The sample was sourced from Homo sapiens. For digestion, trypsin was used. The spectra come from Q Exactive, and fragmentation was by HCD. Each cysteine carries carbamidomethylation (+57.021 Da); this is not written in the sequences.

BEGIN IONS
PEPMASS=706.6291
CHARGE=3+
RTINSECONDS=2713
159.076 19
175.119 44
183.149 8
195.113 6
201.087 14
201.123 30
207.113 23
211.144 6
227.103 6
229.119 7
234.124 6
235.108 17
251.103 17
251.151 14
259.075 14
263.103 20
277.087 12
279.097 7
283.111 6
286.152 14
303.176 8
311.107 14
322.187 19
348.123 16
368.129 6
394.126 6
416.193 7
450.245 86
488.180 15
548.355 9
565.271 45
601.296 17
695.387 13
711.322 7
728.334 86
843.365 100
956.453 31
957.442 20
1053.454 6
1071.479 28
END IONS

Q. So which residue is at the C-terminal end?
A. It is arginine (R).

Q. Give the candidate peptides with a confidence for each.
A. SAAEM[+15.9949]YGSSFDLDYDFQR
How sure: 0.99

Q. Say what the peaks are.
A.
843.365 y6
450.245 y3
728.334 y5
565.271 y4
175.119 y1
956.453 y7
201.123 internal DL-CO
1071.479 y8
207.113 internal SF-CO
263.103 internal FD
159.076 b2
235.108 internal SF
251.103 internal DY-CO
348.123 internal AEM[+15.9949]
488.180 b5-H2O
259.075 internal EM[+15.9949]-H2O
311.107 internal M[+15.9949]Y
286.152 y2-NH3
201.087 internal AE
277.087 internal EM[+15.9949]
303.176 y2
229.119 internal DL
279.097 internal DY
394.126 internal DYD
283.111 internal M[+15.9949]Y-CO
1053.454 y8-H2O
368.129 internal M[+15.9949]YG